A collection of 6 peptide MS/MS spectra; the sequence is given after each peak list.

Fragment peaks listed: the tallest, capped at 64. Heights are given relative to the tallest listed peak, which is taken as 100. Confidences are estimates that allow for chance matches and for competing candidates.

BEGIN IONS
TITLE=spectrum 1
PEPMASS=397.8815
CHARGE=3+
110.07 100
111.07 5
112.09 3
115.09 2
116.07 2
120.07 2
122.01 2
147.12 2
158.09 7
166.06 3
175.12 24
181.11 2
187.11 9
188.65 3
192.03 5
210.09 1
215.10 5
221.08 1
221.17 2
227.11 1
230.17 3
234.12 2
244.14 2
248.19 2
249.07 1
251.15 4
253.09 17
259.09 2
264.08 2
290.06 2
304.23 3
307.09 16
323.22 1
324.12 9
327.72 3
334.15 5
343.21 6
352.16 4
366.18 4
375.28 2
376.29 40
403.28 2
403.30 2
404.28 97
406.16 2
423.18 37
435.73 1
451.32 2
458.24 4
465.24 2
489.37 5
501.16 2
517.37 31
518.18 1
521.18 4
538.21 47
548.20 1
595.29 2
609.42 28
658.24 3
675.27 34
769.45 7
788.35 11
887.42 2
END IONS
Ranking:
1. [+304.2071]-VIHDVC[+45.9877]R (highly likely, 90%)
What each peak is:
ion	m/z
imm H	110.07
b1	404.28
y4	538.21
a1	376.29
y3	423.18
y5	675.27
b2	517.37
y1	175.12
internal-HD	253.09
y2-NH3	307.09
y6	788.35
internal-DV-CO	187.11
y2	324.12
b4	769.45
y1-NH3	158.09
internal-DV	215.10
a2	489.37
imm H 13C	111.07
y4-NH3	521.18
internal-HDV	352.16
internal-IHD	366.18
internal-IH	251.15
b3(2+)	327.72
imm R-NH3	112.09
y5-NH3	658.24
y3-NH3	406.16
internal-IHDV	465.24
internal-HDVC[+45.9877]	501.16
internal-VC[+45.9877]-CO	221.08
internal-VC[+45.9877]	249.07

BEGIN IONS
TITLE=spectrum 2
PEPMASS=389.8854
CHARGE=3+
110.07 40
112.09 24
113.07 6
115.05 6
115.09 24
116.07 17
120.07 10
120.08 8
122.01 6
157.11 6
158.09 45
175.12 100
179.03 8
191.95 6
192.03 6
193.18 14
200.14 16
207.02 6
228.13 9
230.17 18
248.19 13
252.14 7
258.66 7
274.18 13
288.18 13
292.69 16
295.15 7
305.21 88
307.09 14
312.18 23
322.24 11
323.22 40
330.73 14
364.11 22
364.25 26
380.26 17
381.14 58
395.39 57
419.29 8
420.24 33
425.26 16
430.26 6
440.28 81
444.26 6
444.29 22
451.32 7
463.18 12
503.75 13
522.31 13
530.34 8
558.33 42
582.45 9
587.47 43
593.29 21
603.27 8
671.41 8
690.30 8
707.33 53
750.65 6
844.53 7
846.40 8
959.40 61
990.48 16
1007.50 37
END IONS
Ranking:
1. [+304.2071]-RNIVGC[+45.9877]R (highly likely, 90%)
What each peak is:
ion	m/z
y1	175.12
whole tag	305.21
y3	381.14
y6	707.33
y1-NH3	158.09
b2-NH3	558.33
imm R-NH3	112.09
y3-NH3	364.11
y5	593.29
y2-NH3	307.09
b2(2+)	288.18
y4-NH3	463.18
b3-NH3	671.41
y6-NH3	690.30
b5	844.53
y1-H2O	157.11

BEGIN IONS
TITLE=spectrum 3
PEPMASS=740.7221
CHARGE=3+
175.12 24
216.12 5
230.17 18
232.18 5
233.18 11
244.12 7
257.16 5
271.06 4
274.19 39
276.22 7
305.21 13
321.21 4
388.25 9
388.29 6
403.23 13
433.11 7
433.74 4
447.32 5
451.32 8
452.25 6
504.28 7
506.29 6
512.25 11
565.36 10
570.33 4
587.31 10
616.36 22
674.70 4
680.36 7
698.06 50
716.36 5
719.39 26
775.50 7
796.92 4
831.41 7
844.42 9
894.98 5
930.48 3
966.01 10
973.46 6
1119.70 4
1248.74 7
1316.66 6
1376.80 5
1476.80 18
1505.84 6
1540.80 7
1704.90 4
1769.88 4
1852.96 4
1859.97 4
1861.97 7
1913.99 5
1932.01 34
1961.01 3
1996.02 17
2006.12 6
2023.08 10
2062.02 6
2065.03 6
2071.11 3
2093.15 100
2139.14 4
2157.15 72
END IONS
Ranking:
1. (tmtpro)-M(ox)LDAK(tmtpro)EQEM(ox)TEVR (highly likely, 90%)
What each peak is:
ion	m/z
y2	274.19
precursor-CH4SO(3+)	719.39
y1	175.12
b3-CH4SO	616.36
y10-CH4SO	1476.80
whole tag	305.21
y3	403.23
y5-CH4SO	587.31
y7-CH4SO	844.42
b3	680.36
y4	504.28
b6-CH4SO	1248.74
y10	1540.80
y8-CH4SO	973.46
b1	452.25
b8-CH4SO	1505.84
y6-CH4SO	716.36
y2-NH3	257.16
b7-CH4SO	1376.80
b5-CH4SO	1119.70
y12-CH4SO	1704.90

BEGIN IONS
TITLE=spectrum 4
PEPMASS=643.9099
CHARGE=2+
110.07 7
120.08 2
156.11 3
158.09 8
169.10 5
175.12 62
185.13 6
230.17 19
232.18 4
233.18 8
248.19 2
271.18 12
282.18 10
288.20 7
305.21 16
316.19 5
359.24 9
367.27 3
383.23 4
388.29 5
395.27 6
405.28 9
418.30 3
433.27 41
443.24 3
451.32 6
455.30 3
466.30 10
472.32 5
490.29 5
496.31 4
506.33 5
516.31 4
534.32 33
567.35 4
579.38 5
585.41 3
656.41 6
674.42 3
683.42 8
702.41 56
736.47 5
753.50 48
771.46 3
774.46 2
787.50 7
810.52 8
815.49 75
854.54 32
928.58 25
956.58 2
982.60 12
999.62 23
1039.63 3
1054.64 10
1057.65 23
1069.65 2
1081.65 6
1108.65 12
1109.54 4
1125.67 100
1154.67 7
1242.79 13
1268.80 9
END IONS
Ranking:
1. (tmtpro)-QTPALIAIR (almost certain, 99%)
What each peak is:
ion	m/z
b5	815.49
y1	175.12
b4	702.41
y7	753.50
b1	433.27
b2	534.32
y8	854.54
b6	928.58
b7	999.62
whole tag	305.21
y2-NH3	271.18
internal-PALIA	466.30
internal-PAL	282.18
a1	405.28
y3	359.24
y1-NH3	158.09
a5	787.50
y2	288.20
internal-PALI	395.27
internal-AL	185.13
internal-PA	169.10
y7-NH3	736.47
a2	506.33
y4	472.32
internal-PALIAI	579.38
internal-TPAL	383.23
b2-H2O	516.31
y4-NH3	455.30
a4	674.42
y5	585.41

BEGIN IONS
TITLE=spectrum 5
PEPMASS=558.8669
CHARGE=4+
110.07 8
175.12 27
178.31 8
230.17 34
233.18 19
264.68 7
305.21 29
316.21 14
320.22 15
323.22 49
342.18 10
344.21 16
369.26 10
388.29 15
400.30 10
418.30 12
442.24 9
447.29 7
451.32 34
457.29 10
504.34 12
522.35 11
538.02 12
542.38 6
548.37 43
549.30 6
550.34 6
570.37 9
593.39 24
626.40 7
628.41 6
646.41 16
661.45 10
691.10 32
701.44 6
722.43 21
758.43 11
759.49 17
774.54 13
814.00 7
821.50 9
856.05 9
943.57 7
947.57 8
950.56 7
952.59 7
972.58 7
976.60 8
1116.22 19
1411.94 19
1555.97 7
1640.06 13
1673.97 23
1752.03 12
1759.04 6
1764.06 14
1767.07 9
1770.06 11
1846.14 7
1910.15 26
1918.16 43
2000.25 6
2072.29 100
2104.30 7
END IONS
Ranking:
1. (tmtpro)-K(tmtpro)LK(tmtpro)EVEAAK(tmtpro) (almost certain, 99%)
What each peak is:
ion	m/z
y1	451.32
whole tag	305.21
y3	593.39
y4	722.43
b4	1411.94
b6	1640.06
b5(3+)	504.34
y2	522.35
b1(2+)	369.26
y5	821.50
b7(2+)	856.05

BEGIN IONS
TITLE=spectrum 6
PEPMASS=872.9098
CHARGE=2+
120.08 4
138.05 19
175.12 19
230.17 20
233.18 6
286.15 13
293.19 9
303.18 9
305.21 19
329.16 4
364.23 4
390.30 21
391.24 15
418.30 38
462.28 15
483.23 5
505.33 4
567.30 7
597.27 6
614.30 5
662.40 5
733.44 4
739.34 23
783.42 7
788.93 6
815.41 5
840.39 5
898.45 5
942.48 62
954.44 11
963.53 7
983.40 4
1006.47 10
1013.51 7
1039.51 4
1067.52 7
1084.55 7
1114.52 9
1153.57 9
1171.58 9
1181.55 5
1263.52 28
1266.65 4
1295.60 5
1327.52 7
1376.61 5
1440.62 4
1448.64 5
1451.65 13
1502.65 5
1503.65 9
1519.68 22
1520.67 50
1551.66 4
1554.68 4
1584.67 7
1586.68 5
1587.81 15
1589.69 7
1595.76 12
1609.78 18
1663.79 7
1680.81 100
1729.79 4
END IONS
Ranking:
1. [+304.2071]-LC[+45.9877]GDTNLNNM[+15.9949]QR (highly likely, 90%)
What each peak is:
ion	m/z
y8-CH4SO	942.48
b1	418.30
y11-CH4SO	1263.52
b4	739.34
a1	390.30
whole tag	305.21
y1	175.12
y2-NH3	286.15
b6	954.44
y8	1006.47
y10-CH4SO	1114.52
y2	303.18
a8	1153.57
b2	567.30
b7	1067.52
y11	1327.52
y5-CH4SO	614.30
b8	1181.55
b9	1295.60
b5	840.39

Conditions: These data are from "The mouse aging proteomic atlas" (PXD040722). Species: Mus musculus. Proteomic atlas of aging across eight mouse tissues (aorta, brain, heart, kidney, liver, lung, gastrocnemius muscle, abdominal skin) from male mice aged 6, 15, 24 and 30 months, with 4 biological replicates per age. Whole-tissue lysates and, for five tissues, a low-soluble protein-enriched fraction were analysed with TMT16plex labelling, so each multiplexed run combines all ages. Proteolysis was carried out with trypsin. Spectra were acquired on Orbitrap Fusion Lumos.